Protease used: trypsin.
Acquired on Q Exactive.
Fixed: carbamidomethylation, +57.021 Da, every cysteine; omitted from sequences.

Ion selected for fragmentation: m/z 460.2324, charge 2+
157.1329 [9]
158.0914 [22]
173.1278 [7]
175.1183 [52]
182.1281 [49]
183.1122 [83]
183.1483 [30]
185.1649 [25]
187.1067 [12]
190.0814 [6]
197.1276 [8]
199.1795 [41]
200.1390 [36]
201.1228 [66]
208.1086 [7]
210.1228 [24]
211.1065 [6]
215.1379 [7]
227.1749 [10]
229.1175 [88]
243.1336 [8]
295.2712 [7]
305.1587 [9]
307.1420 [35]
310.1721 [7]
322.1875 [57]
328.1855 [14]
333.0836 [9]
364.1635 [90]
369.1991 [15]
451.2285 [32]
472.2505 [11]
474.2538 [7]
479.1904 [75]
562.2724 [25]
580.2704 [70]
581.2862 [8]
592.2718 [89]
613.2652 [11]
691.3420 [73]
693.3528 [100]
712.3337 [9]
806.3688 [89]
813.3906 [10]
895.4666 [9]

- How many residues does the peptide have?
  A total of 8 residues.

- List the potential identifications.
  LDVLDGCK (99%)

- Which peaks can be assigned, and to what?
  307.14 y_2+, 364.16 y_3+, 479.19 y_4+, 592.27 y_5+, 691.34 y_6+, 806.37 y_7+, 229.12 b_2+, 328.19 b_3+, 211.11 b_2-H2O+, 310.17 b_3-H2O+, 201.12 a_2+, 451.23 precursor-H2O++, 333.08 internal DGC

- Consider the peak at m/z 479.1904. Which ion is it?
  The peak at m/z 479.1904 is assigned to y_4+, which represents the last 4 residues (DGCK), charge 1+.